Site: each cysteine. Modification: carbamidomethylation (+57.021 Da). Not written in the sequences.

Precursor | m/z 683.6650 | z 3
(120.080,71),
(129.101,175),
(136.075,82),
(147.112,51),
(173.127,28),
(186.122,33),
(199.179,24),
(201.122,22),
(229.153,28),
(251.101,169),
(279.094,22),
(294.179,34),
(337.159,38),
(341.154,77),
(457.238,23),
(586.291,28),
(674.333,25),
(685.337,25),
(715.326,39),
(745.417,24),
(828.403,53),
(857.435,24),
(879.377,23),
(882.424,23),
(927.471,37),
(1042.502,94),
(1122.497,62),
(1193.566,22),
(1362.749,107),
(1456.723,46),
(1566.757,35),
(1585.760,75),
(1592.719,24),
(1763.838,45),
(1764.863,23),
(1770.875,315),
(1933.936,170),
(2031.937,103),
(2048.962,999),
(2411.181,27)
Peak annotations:
* 2048.962 = p
* 1770.875 = y15
* 129.101 = y1-H2O
* 1933.936 = y16
* 251.101 = a2
* 1042.502 = y8
* 136.075 = Y immonium
* 1585.760 = y13
* 120.080 = F immonium
* 1122.497 = b10
* 828.403 = y6
* 147.112 = y1
* 1456.723 = y12
* 715.326 = y5
* 927.471 = y7
* 294.179 = y2
* 186.122 = internal-GK
* 586.291 = y4
* 857.435 = y14++
* 1592.719 = b14
* 879.377 = b8
* 457.238 = y3
* 279.094 = b2
Likeliest peptide: DYGKESQAKDVIEEYFK (very high)
Mods: none; Molecular formula: C92H137N21O32; Intensity explained: 80%; Bond coverage: 14 of 16; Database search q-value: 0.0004; Precursor neutral mass: 2047.973 Da; Residues whose order the peaks leave open: S6-A8

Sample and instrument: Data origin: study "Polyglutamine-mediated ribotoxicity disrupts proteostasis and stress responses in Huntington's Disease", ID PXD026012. Species listed for the study: Homo sapiens and Mus musculus. The sample: method: HCD, Orbitrap MS/MS peak list (MaxQuant). Proteolytic enzyme: trypsin. The software merged each recognised isotope cluster into one peak at charge 1.